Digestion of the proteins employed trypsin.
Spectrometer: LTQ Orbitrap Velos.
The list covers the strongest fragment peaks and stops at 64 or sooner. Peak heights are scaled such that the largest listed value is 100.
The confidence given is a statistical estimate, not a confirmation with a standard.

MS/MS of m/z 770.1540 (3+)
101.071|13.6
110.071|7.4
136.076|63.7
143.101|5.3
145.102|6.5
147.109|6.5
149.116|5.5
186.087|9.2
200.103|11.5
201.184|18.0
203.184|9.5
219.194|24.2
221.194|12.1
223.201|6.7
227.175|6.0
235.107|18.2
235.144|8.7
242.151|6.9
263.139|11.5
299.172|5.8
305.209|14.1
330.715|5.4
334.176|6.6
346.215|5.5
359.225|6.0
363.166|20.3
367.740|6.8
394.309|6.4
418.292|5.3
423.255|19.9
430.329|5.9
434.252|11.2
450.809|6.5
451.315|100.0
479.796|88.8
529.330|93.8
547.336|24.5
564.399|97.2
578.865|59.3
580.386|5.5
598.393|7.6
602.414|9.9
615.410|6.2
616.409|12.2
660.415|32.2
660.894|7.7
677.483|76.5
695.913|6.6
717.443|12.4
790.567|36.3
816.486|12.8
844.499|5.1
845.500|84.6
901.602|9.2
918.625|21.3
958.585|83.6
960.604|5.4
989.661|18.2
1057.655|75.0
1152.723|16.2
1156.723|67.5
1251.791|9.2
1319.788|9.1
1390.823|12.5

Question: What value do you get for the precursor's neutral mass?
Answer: (m/z − 1.00728) × 3 = 2307.440 Da.

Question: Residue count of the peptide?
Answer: Its length is 15 residues.

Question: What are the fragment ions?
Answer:
  101.07 imm(Q)
  136.08 imm(Y)
  186.09 internal GQ
  200.10 internal AQ
  227.18 internal IL
  235.11 internal YA
  235.14 internal VY-CO
  242.15 internal QL
  263.14 internal VY
  299.17 internal LGQ
  305.21 intact tag
  334.18 internal VYA
  363.17 internal YAQ
  434.25 b1
  451.32 y1
  529.33 b2-H2O
  547.34 b2
  564.40 y2
  660.42 b3
  677.48 y3
  717.44 b4
  790.57 y4
  845.50 b5
  901.60 y5-NH3
  918.63 y5
  958.59 b6
  989.66 y6
  1057.66 b7
  1152.72 y7
  1156.72 b8
  1251.79 y8
  1319.79 b9
  1390.82 b10

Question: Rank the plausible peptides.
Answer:
1) [iTRAQ8plex]-EILGQLVVYAQLLLK[iTRAQ8plex] (prob. 0.99)

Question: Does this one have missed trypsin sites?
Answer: No, none.

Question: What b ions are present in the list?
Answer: b1, b2, b3, b4, b5, b6, b7, b8, b9 and b10.

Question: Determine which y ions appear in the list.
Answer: y1, y2, y3, y4, y5, y6, y7 and y8.

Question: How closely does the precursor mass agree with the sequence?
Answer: Expected m/z 770.1536; deviation +0.5 ppm.